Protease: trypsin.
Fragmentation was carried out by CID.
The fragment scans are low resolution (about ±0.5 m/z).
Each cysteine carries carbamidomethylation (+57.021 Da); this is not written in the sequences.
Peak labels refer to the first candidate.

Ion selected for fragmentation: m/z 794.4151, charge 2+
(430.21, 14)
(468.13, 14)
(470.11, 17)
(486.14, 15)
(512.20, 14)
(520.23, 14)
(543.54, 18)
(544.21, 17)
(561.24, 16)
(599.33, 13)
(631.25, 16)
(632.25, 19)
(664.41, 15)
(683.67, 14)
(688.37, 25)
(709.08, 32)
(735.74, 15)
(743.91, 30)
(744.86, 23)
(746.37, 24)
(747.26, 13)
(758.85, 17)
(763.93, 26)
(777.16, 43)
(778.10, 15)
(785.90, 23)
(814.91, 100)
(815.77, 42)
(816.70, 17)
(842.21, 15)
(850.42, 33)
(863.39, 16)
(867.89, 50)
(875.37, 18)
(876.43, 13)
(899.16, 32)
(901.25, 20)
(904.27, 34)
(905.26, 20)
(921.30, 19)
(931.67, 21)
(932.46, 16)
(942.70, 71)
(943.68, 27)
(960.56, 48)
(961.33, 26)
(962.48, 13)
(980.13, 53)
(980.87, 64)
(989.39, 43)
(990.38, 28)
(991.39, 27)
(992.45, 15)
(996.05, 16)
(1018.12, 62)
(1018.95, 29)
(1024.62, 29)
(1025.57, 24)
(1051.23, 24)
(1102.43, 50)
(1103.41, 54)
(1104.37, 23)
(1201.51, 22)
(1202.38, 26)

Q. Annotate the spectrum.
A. 1102.43 (y10), 989.39 (y9), 743.91 (y14^2), 990.38 (y9+i), 746.37 (y7), 1201.51 (y11), 632.25 (y6), 875.37 (y8), 561.24 (y5), 486.14 (b5), 842.21 (b8), 468.13 (b5-H2O), 430.21 (y4), 747.26 (y7+i), 599.33 (b6)

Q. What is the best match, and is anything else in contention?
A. TPGMVLNENAMGLIK
How sure: 99%

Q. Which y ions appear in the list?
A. y4, y5, y6, y7, y8, y9, y10, y11 and y14.

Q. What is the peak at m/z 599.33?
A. At m/z 599.33: b6, corresponding to the first 6 residues (TPGMVL), charge 1+.